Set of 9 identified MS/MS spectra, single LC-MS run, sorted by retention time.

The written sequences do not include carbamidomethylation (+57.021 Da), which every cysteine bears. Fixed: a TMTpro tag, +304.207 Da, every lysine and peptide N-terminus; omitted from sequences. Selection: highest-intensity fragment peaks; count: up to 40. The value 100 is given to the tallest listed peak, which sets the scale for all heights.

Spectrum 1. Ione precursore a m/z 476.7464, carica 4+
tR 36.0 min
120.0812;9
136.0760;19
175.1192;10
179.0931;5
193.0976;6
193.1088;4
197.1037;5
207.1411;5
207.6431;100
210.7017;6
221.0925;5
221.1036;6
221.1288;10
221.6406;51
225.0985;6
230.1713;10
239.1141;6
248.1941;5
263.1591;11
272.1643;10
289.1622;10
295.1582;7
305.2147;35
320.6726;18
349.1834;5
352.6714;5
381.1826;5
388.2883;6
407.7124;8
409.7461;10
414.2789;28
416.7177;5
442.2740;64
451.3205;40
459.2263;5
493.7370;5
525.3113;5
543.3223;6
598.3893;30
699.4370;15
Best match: HM[Oxidation]N[Deamidated]GYGSHTFK
Match probability: 0.98
Modified residues: oxidation on M2 and deamidation on N3
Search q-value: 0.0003
Residues the ladder does not order: Y5-H8
Fragment ions: {"451.3205": "y1", "598.3893": "y2", "699.4370": "y3", "442.2740": "b1", "221.6406": "b1++", "295.1582": "b2++", "352.6714": "b3++", "381.1826": "b4++", "409.7461": "y4-H2O++", "525.3113": "b2-CH4SO", "414.2789": "a1", "193.0976": "int. GY-CO", "197.1037": "int. SH-CO", "221.0925": "int. GY", "221.1036": "int. HT-H2O", "225.0985": "int. SH", "239.1141": "int. HT", "120.0812": "immonium F", "136.0760": "immonium Y", "305.2147": "tag ion"}

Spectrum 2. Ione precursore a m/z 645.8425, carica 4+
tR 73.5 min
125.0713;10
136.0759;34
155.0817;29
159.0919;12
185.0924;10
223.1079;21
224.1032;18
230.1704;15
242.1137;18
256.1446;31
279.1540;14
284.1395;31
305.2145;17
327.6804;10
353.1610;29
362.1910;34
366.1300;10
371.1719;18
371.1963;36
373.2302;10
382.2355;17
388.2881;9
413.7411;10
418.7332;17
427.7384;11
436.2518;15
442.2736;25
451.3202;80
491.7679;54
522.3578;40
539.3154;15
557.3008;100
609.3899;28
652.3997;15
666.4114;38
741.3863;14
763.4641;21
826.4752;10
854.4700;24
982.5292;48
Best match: HDPSLQPWSVSYDPGSAK isolated at M+1
Match probability: 0.99
Modified residues: only the fixed ones
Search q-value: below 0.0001
Residues the ladder does not order: P7-D13
Fragment ions: {"451.3202": "y1", "522.3578": "y2", "609.3899": "y3", "666.4114": "y4", "763.4641": "y5", "382.2355": "y5++", "442.2736": "b1", "557.3008": "b2", "279.1540": "b2++", "327.6804": "b3++", "741.3863": "b4", "371.1963": "b4++", "854.4700": "b5", "427.7384": "b5++", "982.5292": "b6", "491.7679": "b6++", "373.2302": "y5-H2O++", "362.1910": "b4-H2O++", "418.7332": "b5-H2O++", "826.4752": "a5", "155.0817": "int. PG", "185.0924": "int. PS", "224.1032": "int. PGS-H2O", "242.1137": "int. PGS", "256.1446": "int. PW-CO", "284.1395": "int. PW", "353.1610": "int. PWS-H2O", "366.1300": "int. SYD", "371.1719": "int. PWS", "136.0759": "immonium Y", "159.0919": "immonium W", "305.2145": "tag ion"}

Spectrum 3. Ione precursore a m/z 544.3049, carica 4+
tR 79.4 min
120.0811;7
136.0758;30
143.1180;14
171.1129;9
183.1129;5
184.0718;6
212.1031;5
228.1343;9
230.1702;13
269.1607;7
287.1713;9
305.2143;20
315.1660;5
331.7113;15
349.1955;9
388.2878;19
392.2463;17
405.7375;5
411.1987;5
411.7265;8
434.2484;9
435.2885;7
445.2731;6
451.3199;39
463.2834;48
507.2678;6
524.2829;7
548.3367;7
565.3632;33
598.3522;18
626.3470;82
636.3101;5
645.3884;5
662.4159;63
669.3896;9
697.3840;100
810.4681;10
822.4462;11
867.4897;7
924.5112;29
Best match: SAYALGGLGSGICPNK isolated at M+1
Match probability: 0.99
Modified residues: only the fixed ones
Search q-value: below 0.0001
Residues the ladder does not order: L8-I12
Fragment ions: {"451.3199": "y1", "565.3632": "y2", "662.4159": "y3", "331.7113": "y3++", "822.4462": "y4", "411.7265": "y4++", "392.2463": "b1", "463.2834": "b2", "626.3470": "b3", "697.3840": "b4", "810.4681": "b5", "867.4897": "b6", "924.5112": "b7", "548.3367": "y2-NH3", "645.3884": "y3-NH3", "445.2731": "b2-H2O", "435.2885": "a2", "598.3522": "a3", "669.3896": "a4", "143.1180": "int. LG-CO", "171.1129": "int. LG", "212.1031": "int. PN", "228.1343": "int. LGG", "315.1660": "int. GLGS", "136.0758": "immonium Y", "305.2143": "tag ion"}

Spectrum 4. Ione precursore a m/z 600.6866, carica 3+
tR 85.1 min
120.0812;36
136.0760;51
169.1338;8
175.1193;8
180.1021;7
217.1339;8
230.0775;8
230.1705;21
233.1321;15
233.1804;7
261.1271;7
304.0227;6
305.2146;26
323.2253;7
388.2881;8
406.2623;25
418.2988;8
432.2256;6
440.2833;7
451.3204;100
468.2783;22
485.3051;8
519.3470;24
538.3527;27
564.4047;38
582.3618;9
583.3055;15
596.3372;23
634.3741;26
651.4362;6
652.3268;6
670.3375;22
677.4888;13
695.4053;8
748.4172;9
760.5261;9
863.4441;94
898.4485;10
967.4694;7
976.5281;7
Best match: TLN[Deamidated]NDIM[Oxidation]LIK
Match probability: 0.98
Modified residues: deamidation on N3 and oxidation on M7
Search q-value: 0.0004
Residues the ladder does not order: none
Fragment ions: {"451.3204": "y1", "564.4047": "y2", "677.4888": "y3", "406.2623": "b1", "519.3470": "b2", "634.3741": "b3", "748.4172": "b4", "863.4441": "b5", "976.5281": "b6", "760.5261": "y4-CH4SO", "230.0775": "int. N[Deamidated]N", "233.1321": "int. IM[Oxidation]-CO", "261.1271": "int. IM[Oxidation]", "305.2146": "tag ion"}

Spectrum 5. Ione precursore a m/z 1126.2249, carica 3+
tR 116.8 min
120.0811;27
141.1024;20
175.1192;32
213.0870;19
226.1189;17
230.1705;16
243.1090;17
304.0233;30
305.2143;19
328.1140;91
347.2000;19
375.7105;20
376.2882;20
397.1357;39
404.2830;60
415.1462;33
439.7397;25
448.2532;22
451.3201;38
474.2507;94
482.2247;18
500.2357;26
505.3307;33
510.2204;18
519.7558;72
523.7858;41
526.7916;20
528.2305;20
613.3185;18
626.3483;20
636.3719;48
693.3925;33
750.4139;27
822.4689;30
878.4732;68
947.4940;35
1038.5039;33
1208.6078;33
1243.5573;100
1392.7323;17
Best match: VTMGGQCVALAPDDSLLVPAGFSYMWER isolated at M+2
Match probability: 0.90
Modified residues: only the fixed ones
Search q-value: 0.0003
Residues the ladder does not order: V8-A9, L10-A11, P12-V18, P19-E27
Fragment ions: {"175.1192": "y1", "1243.5573": "y10", "404.2830": "b1", "505.3307": "b2", "636.3719": "b3", "693.3925": "b4", "750.4139": "b5", "878.4732": "b6", "1038.5039": "b7", "1208.6078": "b9", "1392.7323": "b11", "376.2882": "a1", "226.1189": "int. PAG", "243.1090": "int. GGQ", "328.1140": "int. PDD", "415.1462": "int. PDDS", "528.2305": "int. PDDSL", "120.0811": "immonium F", "305.2143": "tag ion"}

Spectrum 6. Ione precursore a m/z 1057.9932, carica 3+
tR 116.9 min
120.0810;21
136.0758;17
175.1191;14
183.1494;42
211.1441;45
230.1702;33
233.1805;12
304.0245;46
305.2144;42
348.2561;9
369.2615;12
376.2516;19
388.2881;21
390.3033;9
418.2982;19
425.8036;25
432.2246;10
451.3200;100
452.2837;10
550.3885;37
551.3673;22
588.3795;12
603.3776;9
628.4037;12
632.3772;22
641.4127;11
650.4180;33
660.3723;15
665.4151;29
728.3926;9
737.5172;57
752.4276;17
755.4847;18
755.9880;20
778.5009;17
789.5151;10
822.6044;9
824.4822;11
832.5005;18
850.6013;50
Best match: KLPPGPTPLPIIGNFLQIDVK isolated at M+2
Match probability: 0.90
Modified residues: only the fixed ones
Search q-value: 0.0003
Residues the ladder does not order: P3-G5, P6-T7, P8-L9, P10-Q17
Fragment ions: {"451.3200": "y1", "550.3885": "y2", "665.4151": "y3", "778.5009": "y4", "737.5172": "b1", "369.2615": "b1++", "850.6013": "b2", "425.8036": "b2++", "551.3673": "b5++", "650.4180": "b7++", "755.4847": "b9++", "641.4127": "b7-H2O++", "822.6044": "a2", "183.1494": "int. LP-CO", "211.1441": "int. LP", "432.2246": "int. IGNF", "120.0810": "immonium F", "305.2144": "tag ion", "755.9880": "b9++ isotope"}

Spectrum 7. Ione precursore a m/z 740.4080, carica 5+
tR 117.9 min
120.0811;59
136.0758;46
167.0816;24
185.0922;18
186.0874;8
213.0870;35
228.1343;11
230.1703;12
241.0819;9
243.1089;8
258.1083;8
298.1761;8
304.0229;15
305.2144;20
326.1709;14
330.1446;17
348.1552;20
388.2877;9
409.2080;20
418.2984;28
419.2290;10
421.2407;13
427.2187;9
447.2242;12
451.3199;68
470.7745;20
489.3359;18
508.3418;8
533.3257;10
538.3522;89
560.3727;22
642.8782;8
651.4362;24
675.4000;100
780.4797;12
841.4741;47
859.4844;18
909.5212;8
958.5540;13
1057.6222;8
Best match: LAADPSVVNLGQGFPDITLPSYVQEELSK isolated at M+2
Match probability: 0.90
Modified residues: only the fixed ones
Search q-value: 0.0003
Residues the ladder does not order: P5-S6, N9-Q24
Fragment ions: {"451.3199": "y1", "538.3522": "y2", "651.4362": "y3", "780.4797": "y4", "909.5212": "y5", "418.2984": "b1", "489.3359": "b2", "560.3727": "b3", "675.4000": "b4", "859.4844": "b6", "958.5540": "b7", "1057.6222": "b8", "841.4741": "b6-H2O", "167.0816": "int. PS-H2O", "185.0922": "int. PS", "186.0874": "int. GQ", "213.0870": "int. DP", "228.1343": "int. NL", "243.1089": "int. GQG", "258.1083": "int. QE", "298.1761": "int. LPS", "326.1709": "int. PDI", "330.1446": "int. PSY-H2O", "348.1552": "int. PSY", "427.2187": "int. PDIT", "447.2242": "int. PSYV", "120.0811": "immonium F", "136.0758": "immonium Y", "305.2144": "tag ion"}

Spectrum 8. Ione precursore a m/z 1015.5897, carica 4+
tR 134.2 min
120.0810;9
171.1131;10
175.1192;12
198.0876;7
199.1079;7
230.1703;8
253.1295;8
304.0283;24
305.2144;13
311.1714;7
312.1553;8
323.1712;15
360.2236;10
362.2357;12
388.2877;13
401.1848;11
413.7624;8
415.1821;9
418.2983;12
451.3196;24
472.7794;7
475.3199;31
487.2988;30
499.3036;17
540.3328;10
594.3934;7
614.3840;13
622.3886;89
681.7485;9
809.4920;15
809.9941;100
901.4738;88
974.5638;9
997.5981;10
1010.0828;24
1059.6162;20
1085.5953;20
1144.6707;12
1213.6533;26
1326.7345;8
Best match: GIFPPQLEKPTM[Oxidation]AVIGLVQSLGAAIPTTDLQAR isolated at M+2
Match probability: 0.90
Modified residues: oxidation on M12
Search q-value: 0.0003
Residues the ladder does not order: P4-K9, P10-S20, G22-A23, A24-I25, P26-D29, L30-A32
Fragment ions: {"175.1192": "y1", "487.2988": "y4", "901.4738": "y8", "1085.5953": "y10", "1213.6533": "y12", "1326.7345": "y13", "362.2357": "b1", "475.3199": "b2", "622.3886": "b3", "809.9941": "b9++", "594.3934": "a3", "171.1131": "int. AV", "199.1079": "int. PT", "323.1712": "int. PPQ", "415.1821": "int. PTTD", "997.5981": "int. PPQLEK", "120.0810": "immonium F", "305.2144": "tag ion"}

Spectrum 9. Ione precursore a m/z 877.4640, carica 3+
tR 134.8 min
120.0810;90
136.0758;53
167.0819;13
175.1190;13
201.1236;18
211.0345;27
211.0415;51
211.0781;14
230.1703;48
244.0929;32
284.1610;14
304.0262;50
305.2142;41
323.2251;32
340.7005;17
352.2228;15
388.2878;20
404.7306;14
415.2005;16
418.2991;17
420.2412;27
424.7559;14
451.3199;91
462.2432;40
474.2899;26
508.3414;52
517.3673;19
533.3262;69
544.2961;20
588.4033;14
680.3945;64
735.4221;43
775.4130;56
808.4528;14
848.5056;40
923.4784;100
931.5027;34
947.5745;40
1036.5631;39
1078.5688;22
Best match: DLFQDLVADVMFGVPSVMVSR isolated at M+1
Match probability: 0.99
Modified residues: only the fixed ones
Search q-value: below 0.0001
Residues the ladder does not order: V7-M11, G13-V14, P15-S20
Fragment ions: {"175.1190": "y1", "775.4130": "y7", "931.5027": "y9", "1078.5688": "y10", "420.2412": "b1", "533.3262": "b2", "680.3945": "b3", "808.4528": "b4", "923.4784": "b5", "1036.5631": "b6", "284.1610": "int. VPS", "415.2005": "int. PSVM", "120.0810": "immonium F", "305.2142": "tag ion"}

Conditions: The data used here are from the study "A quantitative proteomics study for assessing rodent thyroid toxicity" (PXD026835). Sample organism: Rattus norvegicus. Recorded for this sample: strain: Wistar (RjHan:WI), male; material: liver; fraction: 1. The proteins were cleaved with trypsin. Tandem mass spectra were obtained on Q Exactive HF by means of HCD fragmentation.